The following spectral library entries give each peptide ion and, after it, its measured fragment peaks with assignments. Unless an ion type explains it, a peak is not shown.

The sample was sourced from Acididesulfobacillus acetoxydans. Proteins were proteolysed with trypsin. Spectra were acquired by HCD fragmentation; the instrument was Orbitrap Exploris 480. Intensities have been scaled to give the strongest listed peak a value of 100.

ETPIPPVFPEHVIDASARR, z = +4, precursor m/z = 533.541
{102.0558, 6} a1
{110.0722, 10} imm(H)
{120.0814, 21} imm(F)
{169.1350, 9} internal PV-CO
{171.1138, 7} internal TP-CO
{175.1202, 14} y1
{183.1502, 43} internal PI-CO
{197.1294, 12} internal PV
{199.1095, 9} internal TP
{203.1036, 6} a2
{211.1460, 8} internal PI
{213.0886, 9} b2-H2O
{227.1041, 12} internal PE
{280.6681, 11} y5^2+
{310.1422, 11} b3-H2O
{417.5602, 7} y11^3+
{444.2590, 9} y8^2+
{466.5840, 7} y12^3+
{512.7888, 11} y9^2+
{560.3260, 9} y5
{564.3088, 100} y15^3+
{625.8375, 39} y11^2+
{699.3726, 40} y12^2+
{748.9022, 14} y13^2+
{797.4333, 36} y14^2+
{845.9549, 9} y15^2+
{846.4584, 14} y15^2+ M+1
Estimated probability: 99%

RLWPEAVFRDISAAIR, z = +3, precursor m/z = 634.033
{120.0814, 58} imm(F)
{175.1202, 39} y1
{271.1795, 21} y2-NH3
{426.7328, 19} b7^2+
{609.8558, 37} y11^2+
{628.3505, 67} p-NH3^3+
{628.6824, 100} p-NH3^3+ M+1
{682.3678, 23} b5
{722.9025, 42} y13^2+
{753.4092, 20} b6
{806.9402, 49} b14^2+
{815.9518, 22} y14^2+
{863.4680, 20} b15^2+
{863.9830, 31} y15-NH3^2+
{872.4825, 28} y15^2+
{884.4843, 22} y8-NH3
Estimated probability: 90%

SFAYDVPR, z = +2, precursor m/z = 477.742
{120.0815, 30} imm(F)
{136.0769, 8} imm(Y)
{175.1205, 13} y1
{197.1296, 3} internal VP
{207.1140, 100} a2
{235.1092, 37} b2
{255.1466, 10} y2-NH3
{272.1722, 12} y2
{306.1475, 8} b3
{350.1389, 4} internal AYD
{371.2431, 24} y3
{486.2685, 21} y4
{649.3338, 40} y5
{720.3710, 88} y6
Estimated probability: 99%

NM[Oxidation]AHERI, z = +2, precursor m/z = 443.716
{110.0719, 11} imm(H)
{112.0873, 4} imm(R-NH3)
{198.0883, 20} b2-CH4SO
{245.0607, 6} b2-NH3
{262.0871, 30} b2
{269.1246, 10} b3-CH4SO
{277.6574, 16} y4^2+
{288.2055, 10} y2
{313.1782, 11} y5^2+
{333.1244, 6} b3
{338.1484, 9} internal AHE
{354.6941, 13} y6-CH4SO^2+
{378.1725, 6} b6^2+
{386.6945, 16} y6^2+
{411.7166, 46} p-CH4SO^2+
{417.2466, 25} y3
{435.1987, 18} p-NH3^2+
{554.3068, 64} y4
{608.3156, 6} y5-NH3
{625.3447, 100} y5
{708.3821, 6} y6-CH4SO
Estimated probability: 99%

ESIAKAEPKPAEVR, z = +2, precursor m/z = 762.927
{200.1407, 18} internal AK
{274.1891, 28} y2
{312.1573, 22} b3-H2O
{330.1676, 9} b3
{401.2106, 6} b4
{562.8287, 26} y10^2+
{571.3230, 15} y5
{582.3229, 8} b6-H2O
{598.3476, 25} y11^2+
{600.3364, 19} b6
{698.4124, 14} y13^2+
{729.3774, 30} b7
{753.9232, 55} p-H2O^2+
{796.4713, 100} y7
{925.5135, 48} y8
{996.5521, 88} y9
{1124.6511, 20} y10
{1195.6863, 10} y11
Estimated probability: 99%